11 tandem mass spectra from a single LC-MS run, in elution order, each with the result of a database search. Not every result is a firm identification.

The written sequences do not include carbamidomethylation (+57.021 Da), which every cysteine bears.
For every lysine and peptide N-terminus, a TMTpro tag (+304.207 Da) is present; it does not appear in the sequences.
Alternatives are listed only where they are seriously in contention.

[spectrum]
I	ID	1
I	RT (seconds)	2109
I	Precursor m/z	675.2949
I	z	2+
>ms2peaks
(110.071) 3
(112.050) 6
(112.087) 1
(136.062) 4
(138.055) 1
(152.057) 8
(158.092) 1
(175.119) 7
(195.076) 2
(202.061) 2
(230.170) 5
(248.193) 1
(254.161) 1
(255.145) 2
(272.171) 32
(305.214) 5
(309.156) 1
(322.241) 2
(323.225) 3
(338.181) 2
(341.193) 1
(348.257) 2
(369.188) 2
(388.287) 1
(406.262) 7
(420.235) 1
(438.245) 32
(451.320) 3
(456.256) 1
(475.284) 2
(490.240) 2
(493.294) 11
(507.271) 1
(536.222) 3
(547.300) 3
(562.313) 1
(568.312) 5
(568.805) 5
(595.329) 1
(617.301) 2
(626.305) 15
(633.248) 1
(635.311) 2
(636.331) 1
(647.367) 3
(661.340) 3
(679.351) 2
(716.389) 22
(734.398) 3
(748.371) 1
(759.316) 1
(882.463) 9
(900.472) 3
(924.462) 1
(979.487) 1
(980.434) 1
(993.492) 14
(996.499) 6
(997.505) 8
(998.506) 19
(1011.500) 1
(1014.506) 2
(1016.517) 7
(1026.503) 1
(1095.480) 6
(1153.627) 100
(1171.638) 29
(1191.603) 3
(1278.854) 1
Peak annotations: 175.119 y1 +R; 272.171 y2 +P; 536.222 y4 +PS[+79.9663]; 406.262 b1 +T; 493.294 b2 +S; 647.367 b4 +PG; 158.092 y1-NH3; 254.161 y2-H2O; 255.145 y2-NH3; 341.193 y3-H3PO4; 438.245 y4-H3PO4; 759.316 y7-H3PO4; 475.284 b2-H2O; 716.389 b5-H3PO4; 980.434 b7-H3PO4; 626.305 parent-H3PO4^2; 112.087 Imm-R-NH3; 305.214 cleaved tag
Proposed sequence: TSPGS[+79.9663]PS[+79.9663]PR
Chance of being right: 0.99

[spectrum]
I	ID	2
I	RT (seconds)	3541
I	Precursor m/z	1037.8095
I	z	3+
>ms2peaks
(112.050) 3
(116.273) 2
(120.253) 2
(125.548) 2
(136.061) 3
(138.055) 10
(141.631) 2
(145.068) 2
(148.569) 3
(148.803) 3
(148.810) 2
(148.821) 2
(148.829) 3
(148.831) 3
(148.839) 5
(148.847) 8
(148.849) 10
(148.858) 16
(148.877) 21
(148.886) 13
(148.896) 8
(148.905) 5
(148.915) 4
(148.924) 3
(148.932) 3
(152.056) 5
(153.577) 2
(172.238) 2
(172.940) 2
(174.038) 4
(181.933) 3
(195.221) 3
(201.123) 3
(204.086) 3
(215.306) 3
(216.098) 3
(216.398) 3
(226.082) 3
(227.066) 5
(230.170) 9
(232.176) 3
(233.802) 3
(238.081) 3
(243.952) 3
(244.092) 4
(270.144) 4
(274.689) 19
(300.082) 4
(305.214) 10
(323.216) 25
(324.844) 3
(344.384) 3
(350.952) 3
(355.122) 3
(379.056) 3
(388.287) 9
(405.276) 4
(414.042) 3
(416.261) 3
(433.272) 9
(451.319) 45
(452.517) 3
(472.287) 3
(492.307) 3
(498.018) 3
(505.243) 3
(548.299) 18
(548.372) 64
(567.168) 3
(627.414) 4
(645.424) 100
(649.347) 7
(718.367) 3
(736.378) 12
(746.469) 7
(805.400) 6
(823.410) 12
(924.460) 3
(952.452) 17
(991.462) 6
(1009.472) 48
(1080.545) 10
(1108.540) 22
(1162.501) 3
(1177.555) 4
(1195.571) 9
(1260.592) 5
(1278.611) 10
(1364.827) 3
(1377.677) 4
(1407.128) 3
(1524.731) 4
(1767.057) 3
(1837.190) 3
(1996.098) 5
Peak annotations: 451.319 y1 +K; 548.372 y2 +P; 274.689 y2^2; 645.424 y3 +P; 323.216 y3^2; 746.469 y4 +T; 433.272 b1 +Q; 548.299 b2 +D; 649.347 b3 +T; 736.378 b4 +S; 823.410 b5 +S; 952.452 b6 +E; 1009.472 b7 +G; 1108.540 b8 +V; 1195.571 b9 +S; 1524.731 b12 +TVE; 627.414 y3-H2O; 718.367 b4-H2O; 805.400 b5-H2O; 991.462 b7-H2O; 1177.555 b9-H2O; 1278.611 b10-H2O; 1377.677 b11-H2O; 405.276 a1; 924.460 a6; 1080.545 a8; 201.123 internal TV; 216.098 internal DQ-CO; 244.092 internal DQ; 305.214 cleaved tag
Proposed sequence: QDTSSEGVSTVEDQNDS[+79.9663]DSTPPK
Chance of being right: 0.55
Other possibilities: QDTSSEGVSTVEDQNDSDS[+79.9663]TPPK [0.40]

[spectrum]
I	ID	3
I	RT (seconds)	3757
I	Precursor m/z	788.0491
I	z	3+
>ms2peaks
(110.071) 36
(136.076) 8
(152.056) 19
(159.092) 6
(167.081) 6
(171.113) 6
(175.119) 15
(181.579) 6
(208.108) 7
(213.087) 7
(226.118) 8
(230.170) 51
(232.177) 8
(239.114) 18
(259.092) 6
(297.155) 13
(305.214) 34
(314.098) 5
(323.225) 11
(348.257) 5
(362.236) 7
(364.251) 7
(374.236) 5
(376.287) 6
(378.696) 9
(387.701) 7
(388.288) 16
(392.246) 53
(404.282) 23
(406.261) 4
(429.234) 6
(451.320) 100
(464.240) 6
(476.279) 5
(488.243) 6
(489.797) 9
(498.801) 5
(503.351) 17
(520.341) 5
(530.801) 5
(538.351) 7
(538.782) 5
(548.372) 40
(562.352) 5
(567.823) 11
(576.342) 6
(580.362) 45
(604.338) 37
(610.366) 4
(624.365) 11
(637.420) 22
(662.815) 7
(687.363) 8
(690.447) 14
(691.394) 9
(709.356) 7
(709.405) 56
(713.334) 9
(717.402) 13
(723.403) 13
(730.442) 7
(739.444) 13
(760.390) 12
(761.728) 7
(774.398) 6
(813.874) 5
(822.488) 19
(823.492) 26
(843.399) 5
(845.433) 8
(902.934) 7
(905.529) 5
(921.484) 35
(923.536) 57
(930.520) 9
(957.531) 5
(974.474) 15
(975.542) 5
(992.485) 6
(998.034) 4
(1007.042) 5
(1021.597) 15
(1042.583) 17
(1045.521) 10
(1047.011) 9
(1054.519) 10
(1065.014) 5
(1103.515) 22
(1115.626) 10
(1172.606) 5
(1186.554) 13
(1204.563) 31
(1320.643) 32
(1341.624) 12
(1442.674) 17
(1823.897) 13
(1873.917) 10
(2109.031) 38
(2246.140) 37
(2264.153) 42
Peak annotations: 451.320 y1 +K; 580.362 y2 +E; 709.405 y3 +E; 822.488 y4 +L; 923.536 y5 +T; 530.801 y6^2 +H; 392.246 b1 +S; 562.352 y2-H2O; 691.394 y3-H2O; 905.529 y5-H2O; 1042.583 y6-H2O; 687.363 b4-H3PO4; 774.398 b5-H3PO4; 845.433 b6-H3PO4; 974.474 b7-H3PO4; 1103.515 b8-H3PO4; 1204.563 b9-H3PO4; 1341.624 b10-H3PO4; 1442.674 b11-H3PO4; 364.251 a1; 110.071 Imm-H; 305.214 cleaved tag
Proposed sequence: SPS[+79.9663]ESAEETHTLEEK
Chance of being right: 0.65
Other possibilities: SPSES[+79.9663]AEETHTLEEK [0.25]

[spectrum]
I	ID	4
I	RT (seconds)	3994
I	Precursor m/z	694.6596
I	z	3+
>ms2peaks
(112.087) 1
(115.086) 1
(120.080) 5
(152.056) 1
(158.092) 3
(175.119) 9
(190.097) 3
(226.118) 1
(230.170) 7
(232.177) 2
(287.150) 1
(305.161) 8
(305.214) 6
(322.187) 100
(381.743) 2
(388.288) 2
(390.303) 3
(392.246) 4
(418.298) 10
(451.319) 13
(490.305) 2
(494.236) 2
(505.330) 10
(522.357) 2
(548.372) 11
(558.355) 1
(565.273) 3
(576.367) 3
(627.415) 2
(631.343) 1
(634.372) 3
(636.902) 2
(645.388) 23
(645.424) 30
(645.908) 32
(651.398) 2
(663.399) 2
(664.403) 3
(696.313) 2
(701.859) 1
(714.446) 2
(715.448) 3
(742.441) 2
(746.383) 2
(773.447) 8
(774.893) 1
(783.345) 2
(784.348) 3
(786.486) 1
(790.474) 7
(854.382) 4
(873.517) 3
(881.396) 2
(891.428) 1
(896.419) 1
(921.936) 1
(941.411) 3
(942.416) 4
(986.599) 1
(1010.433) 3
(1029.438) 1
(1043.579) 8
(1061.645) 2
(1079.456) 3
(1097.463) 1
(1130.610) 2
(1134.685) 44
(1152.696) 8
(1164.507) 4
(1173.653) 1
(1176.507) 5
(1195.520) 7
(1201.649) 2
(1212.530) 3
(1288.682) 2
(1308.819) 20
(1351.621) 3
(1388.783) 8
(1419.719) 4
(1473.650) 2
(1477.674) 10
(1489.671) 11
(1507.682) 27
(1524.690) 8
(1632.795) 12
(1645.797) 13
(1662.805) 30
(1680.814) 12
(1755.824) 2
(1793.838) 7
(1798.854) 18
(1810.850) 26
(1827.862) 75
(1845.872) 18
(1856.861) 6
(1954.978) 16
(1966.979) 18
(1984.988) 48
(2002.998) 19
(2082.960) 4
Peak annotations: 175.119 y1 +R; 322.187 y2 +F; 494.236 y4 +GD; 565.273 y5 +A; 696.313 y6 +M; 783.345 y7 +S; 854.382 y8 +A; 941.411 y9 +S; 392.246 b1 +S; 505.330 b2 +L; 634.372 b3 +E; 790.474 b4 +R; 158.092 y1-NH3; 305.161 y2-NH3; 1010.433 y10-H3PO4; 1097.463 y11-H3PO4; 773.447 b4-NH3; 1043.579 b7-H3PO4; 1130.610 b8-H3PO4; 1201.649 b9-H3PO4; 1288.682 b10-H3PO4; 1419.719 b11-H3PO4; 1662.805 b14-H3PO4; 112.087 Imm-R-NH3; 120.080 Imm-F; 305.214 cleaved tag
Proposed sequence: SLERPSS[+79.9663]SASMAGDFR
Chance of being right: 0.60
Other possibilities: SLERPS[+79.9663]SSASMAGDFR [0.35]

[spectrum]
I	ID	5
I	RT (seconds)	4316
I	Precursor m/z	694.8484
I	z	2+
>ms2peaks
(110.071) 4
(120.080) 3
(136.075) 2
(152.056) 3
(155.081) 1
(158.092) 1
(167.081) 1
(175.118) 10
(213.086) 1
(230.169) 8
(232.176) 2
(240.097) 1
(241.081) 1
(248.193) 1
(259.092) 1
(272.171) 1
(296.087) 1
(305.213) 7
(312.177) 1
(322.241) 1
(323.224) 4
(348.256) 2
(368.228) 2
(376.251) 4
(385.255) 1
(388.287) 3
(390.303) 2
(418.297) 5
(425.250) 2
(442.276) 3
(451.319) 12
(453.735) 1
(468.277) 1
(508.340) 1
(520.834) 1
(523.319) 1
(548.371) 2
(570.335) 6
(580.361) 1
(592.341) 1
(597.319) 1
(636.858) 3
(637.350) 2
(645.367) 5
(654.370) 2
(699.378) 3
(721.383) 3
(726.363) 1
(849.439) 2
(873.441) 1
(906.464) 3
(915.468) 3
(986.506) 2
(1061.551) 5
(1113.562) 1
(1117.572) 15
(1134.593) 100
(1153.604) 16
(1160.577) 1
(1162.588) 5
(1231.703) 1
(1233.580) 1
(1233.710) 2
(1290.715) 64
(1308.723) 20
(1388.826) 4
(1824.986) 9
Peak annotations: 175.118 y1 +R; 385.255 y3 +PL; 442.276 y4 +G; 570.335 y5 +Q; 699.378 y6 +E; 376.251 b1 +A; 523.319 b2 +F; 158.092 y1-NH3; 368.228 y3-NH3; 425.250 y4-NH3; 915.468 y8-H3PO4; 592.341 b3-H3PO4; 721.383 b4-H3PO4; 849.439 b5-H3PO4; 906.464 b6-H3PO4; 348.256 a1; 120.080 Imm-F; 305.213 cleaved tag
Proposed sequence: AFS[+79.9663]EQGPLR
Chance of being right: 0.90

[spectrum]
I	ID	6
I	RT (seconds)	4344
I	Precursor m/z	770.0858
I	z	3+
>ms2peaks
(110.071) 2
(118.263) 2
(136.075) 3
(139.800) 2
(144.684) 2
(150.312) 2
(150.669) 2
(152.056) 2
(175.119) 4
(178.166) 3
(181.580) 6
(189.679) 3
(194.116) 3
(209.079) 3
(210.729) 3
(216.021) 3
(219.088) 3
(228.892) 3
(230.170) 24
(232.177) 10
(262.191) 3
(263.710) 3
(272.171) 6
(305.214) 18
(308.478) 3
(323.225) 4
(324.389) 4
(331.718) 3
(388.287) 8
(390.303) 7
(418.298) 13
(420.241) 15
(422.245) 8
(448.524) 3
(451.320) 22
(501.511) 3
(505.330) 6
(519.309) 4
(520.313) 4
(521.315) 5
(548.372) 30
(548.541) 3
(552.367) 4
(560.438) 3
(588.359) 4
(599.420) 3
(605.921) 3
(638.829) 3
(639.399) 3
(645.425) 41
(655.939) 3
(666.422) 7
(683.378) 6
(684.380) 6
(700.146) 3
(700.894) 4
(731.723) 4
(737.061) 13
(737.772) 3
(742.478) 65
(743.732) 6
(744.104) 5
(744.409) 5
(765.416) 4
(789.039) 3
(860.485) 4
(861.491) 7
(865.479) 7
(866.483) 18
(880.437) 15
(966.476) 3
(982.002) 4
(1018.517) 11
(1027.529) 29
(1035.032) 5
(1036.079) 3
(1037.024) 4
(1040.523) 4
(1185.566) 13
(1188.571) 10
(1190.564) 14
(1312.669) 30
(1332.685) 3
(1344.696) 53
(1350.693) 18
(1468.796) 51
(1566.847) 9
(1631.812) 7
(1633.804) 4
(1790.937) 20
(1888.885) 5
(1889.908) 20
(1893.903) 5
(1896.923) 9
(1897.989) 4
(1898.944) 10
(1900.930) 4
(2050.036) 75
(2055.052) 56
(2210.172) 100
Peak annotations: 451.320 y1 +K; 548.372 y2 +P; 645.425 y3 +P; 742.478 y4 +P; 418.298 b1 +L; 505.330 b2 +S; 765.416 b4 +ME; 880.437 b5 +D; 1468.796 b8-H3PO4; 390.303 a1; 305.214 cleaved tag
Proposed sequence: LSMEDSKS[+79.9663]PPPK
Chance of being right: 0.80
Other possibilities: LSMEDS[+79.9663]KSPPPK [0.15]

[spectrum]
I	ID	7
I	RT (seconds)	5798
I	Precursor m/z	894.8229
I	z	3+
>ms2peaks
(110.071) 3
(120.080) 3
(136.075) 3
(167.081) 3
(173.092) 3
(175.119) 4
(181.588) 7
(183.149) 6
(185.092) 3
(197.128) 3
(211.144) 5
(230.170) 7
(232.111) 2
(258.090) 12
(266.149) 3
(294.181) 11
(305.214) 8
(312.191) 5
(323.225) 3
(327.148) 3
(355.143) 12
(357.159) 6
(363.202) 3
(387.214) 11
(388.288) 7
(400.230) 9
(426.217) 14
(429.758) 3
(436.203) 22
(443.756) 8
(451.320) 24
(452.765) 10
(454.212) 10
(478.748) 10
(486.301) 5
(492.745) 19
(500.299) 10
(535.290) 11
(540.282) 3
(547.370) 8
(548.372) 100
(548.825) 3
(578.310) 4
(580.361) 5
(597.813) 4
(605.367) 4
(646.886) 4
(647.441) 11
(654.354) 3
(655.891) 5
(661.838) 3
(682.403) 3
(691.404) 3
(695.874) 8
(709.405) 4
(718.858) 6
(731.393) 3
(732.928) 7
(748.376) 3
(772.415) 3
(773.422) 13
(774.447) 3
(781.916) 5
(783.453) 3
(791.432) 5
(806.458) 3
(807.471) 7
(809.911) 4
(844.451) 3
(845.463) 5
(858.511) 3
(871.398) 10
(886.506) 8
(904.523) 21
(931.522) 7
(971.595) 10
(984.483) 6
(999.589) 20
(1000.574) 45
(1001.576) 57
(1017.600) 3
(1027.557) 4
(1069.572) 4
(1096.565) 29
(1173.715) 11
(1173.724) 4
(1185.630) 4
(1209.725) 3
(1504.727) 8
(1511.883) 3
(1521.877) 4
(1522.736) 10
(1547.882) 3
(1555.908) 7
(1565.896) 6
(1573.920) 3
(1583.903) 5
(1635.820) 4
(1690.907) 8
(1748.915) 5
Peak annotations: 451.320 y1 +K; 548.372 y2 +P; 647.441 y3 +V; 807.471 y4 +C; 904.523 y5 +P; 452.765 y5^2; 1001.576 y6 +P; 871.398 b5; 436.203 b5^2; 984.483 b6 +I; 492.745 b6^2; 597.813 b8^2 +IP; 654.354 b9^2 +L; 294.181 b3-H3PO4^2; 773.422 b5-H3PO4; 387.214 b5-H3PO4^2; 886.506 b6-H3PO4; 443.756 b6-H3PO4^2; 999.589 b7-H3PO4; 500.299 b7-H3PO4^2; 540.282 b7-H2O^2; 548.825 b8-H3PO4^2; 1209.725 b9-H3PO4; 605.367 b9-H3PO4^2; 655.891 b10-H3PO4^2; 695.874 b10-H2O^2; 691.404 b11-H3PO4^2; 731.393 b11-H2O^2; 781.916 b12-H2O^2; 1583.903 b13-H3PO4; 173.092 internal TA; 183.149 internal IP-CO; 197.128 internal VP; 211.144 internal IP; 258.090 internal PC; 312.191 internal PLT; 355.143 internal PPC; 357.159 internal PCV; 454.212 internal PPCV; 305.214 cleaved tag
Proposed sequence: RGS[+79.9663]ADIIPLTATTPPCVPK
Chance of being right: 0.99

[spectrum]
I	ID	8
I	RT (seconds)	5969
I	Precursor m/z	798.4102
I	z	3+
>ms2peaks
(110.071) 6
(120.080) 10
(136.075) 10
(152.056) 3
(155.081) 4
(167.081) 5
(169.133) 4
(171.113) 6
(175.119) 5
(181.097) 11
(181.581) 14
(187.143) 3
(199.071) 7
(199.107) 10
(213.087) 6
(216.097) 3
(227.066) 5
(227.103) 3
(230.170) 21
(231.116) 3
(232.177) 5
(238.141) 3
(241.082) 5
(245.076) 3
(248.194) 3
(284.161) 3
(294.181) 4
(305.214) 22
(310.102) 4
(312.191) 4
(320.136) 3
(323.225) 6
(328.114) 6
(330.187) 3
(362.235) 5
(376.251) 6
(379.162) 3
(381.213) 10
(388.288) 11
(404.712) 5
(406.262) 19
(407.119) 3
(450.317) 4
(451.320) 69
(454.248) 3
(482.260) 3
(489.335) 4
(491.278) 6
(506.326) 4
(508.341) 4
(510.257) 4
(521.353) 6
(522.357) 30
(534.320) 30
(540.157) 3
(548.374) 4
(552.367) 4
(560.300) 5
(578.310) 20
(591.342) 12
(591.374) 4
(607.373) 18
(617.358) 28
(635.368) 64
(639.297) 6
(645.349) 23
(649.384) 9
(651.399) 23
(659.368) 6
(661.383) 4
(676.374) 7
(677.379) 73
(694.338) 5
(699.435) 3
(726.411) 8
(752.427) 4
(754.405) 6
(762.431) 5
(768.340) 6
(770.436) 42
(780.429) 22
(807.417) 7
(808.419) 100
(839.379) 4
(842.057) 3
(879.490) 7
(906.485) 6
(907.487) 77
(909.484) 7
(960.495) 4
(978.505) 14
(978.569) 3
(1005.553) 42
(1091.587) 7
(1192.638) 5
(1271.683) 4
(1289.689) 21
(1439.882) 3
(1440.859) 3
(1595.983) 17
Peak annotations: 451.320 y1 +K; 522.357 y2 +A; 651.399 y3 +E; 909.484 y5 +EE; 694.338 y9^2; 362.235 b1 +G; 491.278 b2 +E; 578.310 b3 +S; 677.379 b4 +V; 808.419 b5 +M; 907.487 b6 +V; 762.431 y4-H2O; 978.505 y6-H3PO4; 1091.587 y7-H3PO4; 1192.638 y8-H3PO4; 1289.689 y9-H3PO4; 645.349 y9-H3PO4^2; 560.300 b3-H2O; 659.368 b4-H2O; 649.384 a4; 780.429 a5; 879.490 a6; 171.113 internal PT-CO; 181.097 internal PT-H2O; 199.107 internal PT; 231.116 internal VM; 294.181 internal PTL-H2O; 312.191 internal PTL; 330.187 internal VMV; 305.214 cleaved tag
Proposed sequence: GESVMVVPTLS[+79.9663]EEEAK
Chance of being right: 0.90
Other possibilities: GESVMVVPT[+79.9663]LSEEEAK [0.10]

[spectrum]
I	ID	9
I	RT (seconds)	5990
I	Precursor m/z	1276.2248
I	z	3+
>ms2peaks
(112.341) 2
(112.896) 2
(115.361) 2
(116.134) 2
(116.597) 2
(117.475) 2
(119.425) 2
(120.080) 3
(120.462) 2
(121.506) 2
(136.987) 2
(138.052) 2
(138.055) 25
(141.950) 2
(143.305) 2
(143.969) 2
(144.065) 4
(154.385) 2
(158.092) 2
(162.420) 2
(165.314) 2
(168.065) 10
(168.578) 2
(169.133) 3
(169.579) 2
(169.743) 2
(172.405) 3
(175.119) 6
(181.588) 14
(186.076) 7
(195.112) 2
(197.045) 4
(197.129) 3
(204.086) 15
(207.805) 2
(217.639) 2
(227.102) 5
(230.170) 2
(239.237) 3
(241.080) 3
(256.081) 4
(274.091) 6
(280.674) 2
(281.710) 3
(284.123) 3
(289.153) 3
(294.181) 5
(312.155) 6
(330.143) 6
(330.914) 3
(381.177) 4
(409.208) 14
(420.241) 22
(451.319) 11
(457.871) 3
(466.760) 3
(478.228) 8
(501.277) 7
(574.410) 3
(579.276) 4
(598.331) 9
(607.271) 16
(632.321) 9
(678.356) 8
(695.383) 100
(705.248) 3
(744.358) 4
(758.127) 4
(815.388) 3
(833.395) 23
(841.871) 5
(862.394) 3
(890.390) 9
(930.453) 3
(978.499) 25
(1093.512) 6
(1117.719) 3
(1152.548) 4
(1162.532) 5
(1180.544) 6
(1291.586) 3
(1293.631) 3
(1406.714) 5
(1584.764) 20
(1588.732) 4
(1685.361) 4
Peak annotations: 175.119 y1 +R; 501.277 y5; 598.331 y6 +P; 695.383 y7 +P; 978.499 y10 +PGE; 841.871 y16^2; 420.241 b1 +D; 632.321 b3 +PD; 833.395 b5 +SN; 930.453 b6 +P; 1093.512 b7 +Y; 1180.544 b8 +S; 1293.631 b9 +L; 1406.714 b10 +L; 158.092 y1-NH3; 678.356 y7-NH3; 1291.586 y13-H3PO4; 744.358 y15-H3PO4^2; 1584.764 y16-H3PO4; 815.388 b5-H2O; 1162.532 b8-H2O; 1152.548 a8; 169.133 internal PV-CO; 195.112 internal PP; 197.129 internal PV; 227.102 internal EP; 284.123 internal EPG; 294.181 internal PPV; 312.155 internal PVD; 381.177 internal PGEP; 409.208 internal PPVD; 478.228 internal PGEPP; 705.248 internal PPVDS[+79.9663]E
Proposed sequence: DPDSNPYSLLDTS[+79.9663]EPEPPVDS[+79.9663]EPGEPPPASAR
Chance of being right: 0.55
Other possibilities: DPDSNPYSLLDT[+79.9663]SEPEPPVDS[+79.9663]EPGEPPPASAR [0.40]

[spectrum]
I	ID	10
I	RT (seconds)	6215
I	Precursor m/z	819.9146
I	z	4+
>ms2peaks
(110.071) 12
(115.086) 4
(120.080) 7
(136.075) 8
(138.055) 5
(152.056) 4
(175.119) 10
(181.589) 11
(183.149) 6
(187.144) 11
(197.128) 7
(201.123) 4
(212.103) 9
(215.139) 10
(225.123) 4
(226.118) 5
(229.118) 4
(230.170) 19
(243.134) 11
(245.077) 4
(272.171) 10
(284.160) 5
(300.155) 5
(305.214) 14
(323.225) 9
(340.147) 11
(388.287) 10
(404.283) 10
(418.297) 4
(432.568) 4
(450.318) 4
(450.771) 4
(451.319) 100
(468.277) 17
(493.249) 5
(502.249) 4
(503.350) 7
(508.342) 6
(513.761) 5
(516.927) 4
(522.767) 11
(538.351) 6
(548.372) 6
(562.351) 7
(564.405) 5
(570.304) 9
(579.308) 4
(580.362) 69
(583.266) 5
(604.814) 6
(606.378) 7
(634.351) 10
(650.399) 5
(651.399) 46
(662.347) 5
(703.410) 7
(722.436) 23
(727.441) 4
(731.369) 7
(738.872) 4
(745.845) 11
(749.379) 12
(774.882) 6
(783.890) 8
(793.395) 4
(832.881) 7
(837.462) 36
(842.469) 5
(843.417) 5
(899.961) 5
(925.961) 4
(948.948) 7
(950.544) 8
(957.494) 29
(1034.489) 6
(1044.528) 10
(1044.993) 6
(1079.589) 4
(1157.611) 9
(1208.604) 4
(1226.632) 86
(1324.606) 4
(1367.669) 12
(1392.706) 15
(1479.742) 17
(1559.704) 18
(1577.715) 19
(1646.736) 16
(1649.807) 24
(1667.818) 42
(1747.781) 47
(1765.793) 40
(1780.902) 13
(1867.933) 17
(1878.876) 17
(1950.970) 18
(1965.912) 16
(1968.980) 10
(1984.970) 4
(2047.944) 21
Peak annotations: 451.319 y1 +K; 580.362 y2 +E; 651.399 y3 +A; 722.436 y4 +A; 837.462 y5 +D; 950.544 y6 +L; 1079.589 y7 +E; 404.283 b1 +V; 503.350 b2 +V; 727.441 b4 +SH; 842.469 b5 +D; 957.494 b6 +D; 1044.528 b7 +S; 522.767 b7^2; 1157.611 b8 +L; 579.308 b8^2; 1324.606 b9 +S[+79.9663]; 948.948 b15^2; 562.351 y2-H2O; 513.761 b7-H2O^2; 570.304 b8-H2O^2; 1226.632 b9-H3PO4; 662.347 b10-H3PO4^2; 745.845 b11-H2O^2; 1577.715 b12-H2O; 749.379 b12-H3PO4^2; 832.881 b13-H2O^2; 1765.793 b14-H2O; 843.417 b14-H3PO4^2; 1878.876 b15-H2O; 899.961 b15-H3PO4^2; 1965.912 b16-H2O; 187.144 internal TL-CO; 197.128 internal TL-H2O; 201.123 internal SL; 215.139 internal TL; 225.123 internal LE-H2O; 229.118 internal LD; 243.134 internal LE; 300.155 internal LDA; 110.071 Imm-H; 305.214 cleaved tag
Proposed sequence: VVSHDDSLS[+79.9663]PSSSTLSTLELDAAEK
Chance of being right: 0.99

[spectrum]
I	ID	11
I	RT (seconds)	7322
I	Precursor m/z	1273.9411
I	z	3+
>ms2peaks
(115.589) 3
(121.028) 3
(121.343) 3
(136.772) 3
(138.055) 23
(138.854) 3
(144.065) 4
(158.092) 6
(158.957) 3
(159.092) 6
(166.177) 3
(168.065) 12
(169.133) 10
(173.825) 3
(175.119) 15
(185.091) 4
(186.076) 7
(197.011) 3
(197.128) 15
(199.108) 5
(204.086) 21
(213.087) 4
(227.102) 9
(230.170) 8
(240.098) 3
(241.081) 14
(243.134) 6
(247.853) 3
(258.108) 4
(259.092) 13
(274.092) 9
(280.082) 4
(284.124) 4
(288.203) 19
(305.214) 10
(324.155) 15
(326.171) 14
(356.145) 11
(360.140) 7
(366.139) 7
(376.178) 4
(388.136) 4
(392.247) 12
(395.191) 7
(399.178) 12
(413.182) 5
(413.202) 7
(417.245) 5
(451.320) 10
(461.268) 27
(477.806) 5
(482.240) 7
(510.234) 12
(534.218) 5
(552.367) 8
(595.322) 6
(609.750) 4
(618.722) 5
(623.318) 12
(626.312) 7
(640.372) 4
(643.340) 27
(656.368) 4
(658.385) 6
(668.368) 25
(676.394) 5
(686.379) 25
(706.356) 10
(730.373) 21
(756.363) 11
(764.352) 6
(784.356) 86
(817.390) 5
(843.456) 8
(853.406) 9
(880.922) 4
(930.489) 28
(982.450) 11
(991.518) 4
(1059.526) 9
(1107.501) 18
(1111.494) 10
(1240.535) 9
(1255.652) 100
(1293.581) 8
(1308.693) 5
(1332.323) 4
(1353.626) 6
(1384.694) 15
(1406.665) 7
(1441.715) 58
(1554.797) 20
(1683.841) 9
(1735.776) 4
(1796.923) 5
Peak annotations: 175.119 y1 +R; 288.203 y2 +L; 417.245 y3 +E; 643.340 y5 +PE; 730.373 y6 +S; 843.456 y7 +L; 930.489 y8 +S; 1059.526 y9 +E; 1255.652 y11 +PV; 1384.694 y12 +E; 1441.715 y13 +G; 1554.797 y14 +L; 1683.841 y15 +E; 1796.923 y16 +L; 392.247 b1 +S; 784.356 b4 +S[+79.9663]PQ; 1107.501 b7 +PPE; 1293.581 b8 +W; 1406.665 b9 +L; 158.092 y1-NH3; 626.312 y5-NH3; 461.268 b2-H3PO4; 686.379 b4-H3PO4; 1308.693 b9-H3PO4; 756.363 a4; 169.133 internal PV-CO; 185.091 internal SP; 197.128 internal PV; 199.108 internal PE-CO; 227.102 internal PE; 241.081 internal EE-H2O; 243.134 internal EL; 259.092 internal EE; 284.124 internal GEP; 324.155 internal PPE; 326.171 internal EPV; 356.145 internal PEE; 360.140 internal TEE; 388.136 internal EEE; 413.182 internal PEW; 413.202 internal PVES; 510.234 internal PPEW; 623.318 internal PPEWL; 159.092 Imm-W; 305.214 cleaved tag
Proposed sequence: SS[+79.9663]PQPPEWLTEEEELELGEPVESLSPEELR
Chance of being right: 0.99

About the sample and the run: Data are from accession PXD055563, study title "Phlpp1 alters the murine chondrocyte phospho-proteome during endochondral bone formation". The sample is from Mus musculus. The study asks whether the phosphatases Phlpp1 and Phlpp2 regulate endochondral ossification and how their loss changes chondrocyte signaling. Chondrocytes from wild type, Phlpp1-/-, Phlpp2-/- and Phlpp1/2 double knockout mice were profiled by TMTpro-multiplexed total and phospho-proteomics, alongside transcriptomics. Sample details: material: chondrocytes; extract: phosphopeptide enriched (Fe-NTA); fraction: 04. Digest: trypsin. Instrument of acquisition: Orbitrap Fusion Lumos.